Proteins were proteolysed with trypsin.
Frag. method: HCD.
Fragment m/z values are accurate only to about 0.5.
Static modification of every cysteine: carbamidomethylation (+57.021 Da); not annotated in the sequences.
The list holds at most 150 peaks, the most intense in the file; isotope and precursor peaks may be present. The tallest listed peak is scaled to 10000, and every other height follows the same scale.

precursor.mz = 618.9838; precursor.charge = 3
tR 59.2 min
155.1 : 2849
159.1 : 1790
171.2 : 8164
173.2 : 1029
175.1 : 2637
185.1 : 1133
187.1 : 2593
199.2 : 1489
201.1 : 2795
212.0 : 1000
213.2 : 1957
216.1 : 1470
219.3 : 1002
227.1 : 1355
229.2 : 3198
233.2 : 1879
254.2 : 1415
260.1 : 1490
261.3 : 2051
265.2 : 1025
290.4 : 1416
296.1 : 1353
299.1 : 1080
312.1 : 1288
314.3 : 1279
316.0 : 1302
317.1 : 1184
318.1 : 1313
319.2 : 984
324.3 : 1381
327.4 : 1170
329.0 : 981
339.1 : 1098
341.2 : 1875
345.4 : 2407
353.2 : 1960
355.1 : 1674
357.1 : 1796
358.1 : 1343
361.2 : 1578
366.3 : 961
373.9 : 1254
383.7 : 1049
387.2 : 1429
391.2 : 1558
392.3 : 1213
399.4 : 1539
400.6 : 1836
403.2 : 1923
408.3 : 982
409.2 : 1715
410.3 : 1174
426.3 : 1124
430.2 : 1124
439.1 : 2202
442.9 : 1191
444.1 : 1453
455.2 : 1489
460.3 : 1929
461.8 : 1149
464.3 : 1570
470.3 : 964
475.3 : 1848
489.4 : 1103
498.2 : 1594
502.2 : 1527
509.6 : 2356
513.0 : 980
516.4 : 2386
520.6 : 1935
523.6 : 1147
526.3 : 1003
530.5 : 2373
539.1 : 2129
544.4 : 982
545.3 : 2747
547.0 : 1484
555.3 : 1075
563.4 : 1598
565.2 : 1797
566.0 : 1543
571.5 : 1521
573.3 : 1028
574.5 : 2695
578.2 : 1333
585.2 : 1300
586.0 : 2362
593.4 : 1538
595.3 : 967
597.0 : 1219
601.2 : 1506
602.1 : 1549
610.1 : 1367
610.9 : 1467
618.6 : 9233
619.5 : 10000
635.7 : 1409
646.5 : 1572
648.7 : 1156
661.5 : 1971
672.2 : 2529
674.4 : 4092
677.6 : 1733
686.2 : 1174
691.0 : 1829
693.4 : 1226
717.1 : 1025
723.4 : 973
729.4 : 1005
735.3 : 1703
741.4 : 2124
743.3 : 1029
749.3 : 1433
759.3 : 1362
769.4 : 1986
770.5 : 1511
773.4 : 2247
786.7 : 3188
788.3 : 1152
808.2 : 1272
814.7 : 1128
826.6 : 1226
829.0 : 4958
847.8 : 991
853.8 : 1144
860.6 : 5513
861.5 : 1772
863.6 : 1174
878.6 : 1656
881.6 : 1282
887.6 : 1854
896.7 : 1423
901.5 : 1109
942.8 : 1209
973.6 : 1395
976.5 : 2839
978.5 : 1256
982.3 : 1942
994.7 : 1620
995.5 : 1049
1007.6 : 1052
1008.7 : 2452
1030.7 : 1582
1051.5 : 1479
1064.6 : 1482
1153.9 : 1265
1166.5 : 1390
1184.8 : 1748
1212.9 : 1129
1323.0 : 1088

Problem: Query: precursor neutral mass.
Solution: 1853.930 Da; that is (m/z − 1.00728) times 3.

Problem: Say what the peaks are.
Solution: 175.1: y1+, 345.4: y3+, 545.3: y5+, 674.4: y6+, 773.4: y7+, 860.6: y8+, 973.6: y9+, 1030.7: y10+, 693.4: y13++, 829.0: y16++, 878.6: y17++, 199.2: b2+, 399.4: b4+, 470.3: b5+, 171.2: a2+, 861.5: y8+ isotope

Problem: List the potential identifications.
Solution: VVEAAHAM[Oxidation]GISVEAELGR
Confidence in the match: near certain, 99%